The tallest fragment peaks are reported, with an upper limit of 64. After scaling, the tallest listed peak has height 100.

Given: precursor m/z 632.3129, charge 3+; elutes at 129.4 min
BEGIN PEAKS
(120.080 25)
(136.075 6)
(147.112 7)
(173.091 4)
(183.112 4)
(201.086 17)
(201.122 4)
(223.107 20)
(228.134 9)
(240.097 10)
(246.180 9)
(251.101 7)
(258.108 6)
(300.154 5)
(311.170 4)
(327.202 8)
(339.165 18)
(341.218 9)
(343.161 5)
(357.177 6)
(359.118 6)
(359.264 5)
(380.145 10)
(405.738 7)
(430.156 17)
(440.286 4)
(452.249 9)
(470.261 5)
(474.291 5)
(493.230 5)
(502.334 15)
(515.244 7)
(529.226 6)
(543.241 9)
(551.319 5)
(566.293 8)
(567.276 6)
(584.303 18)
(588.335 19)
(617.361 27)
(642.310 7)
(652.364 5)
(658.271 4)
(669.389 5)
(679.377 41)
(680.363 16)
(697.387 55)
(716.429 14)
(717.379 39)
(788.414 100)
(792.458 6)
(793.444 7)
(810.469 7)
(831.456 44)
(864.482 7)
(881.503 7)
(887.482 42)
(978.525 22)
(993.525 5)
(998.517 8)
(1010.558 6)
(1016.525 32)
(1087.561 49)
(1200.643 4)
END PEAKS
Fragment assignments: 120.080 Imm-F; 136.075 Imm-Y; 223.107 a2; 251.101 b2; 380.145 b3; 493.230 b4; 502.334 y4; 617.361 y5; 716.429 y6; 831.456 y7; 978.525 y8
Putative peptide: SYELYNFFDVDTIIR
P(correct): 0.99
Chemical formula: C89H127N19O27
Calculated mass: 1893.9149 Da
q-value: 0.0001
Precursor neutral mass: 1893.917 Da

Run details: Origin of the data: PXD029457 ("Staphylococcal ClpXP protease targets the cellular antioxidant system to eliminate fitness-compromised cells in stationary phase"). Sample source (organism): Staphylococcus aureus. The digesting enzyme was trypsin. Data were collected on Orbitrap Fusion Lumos.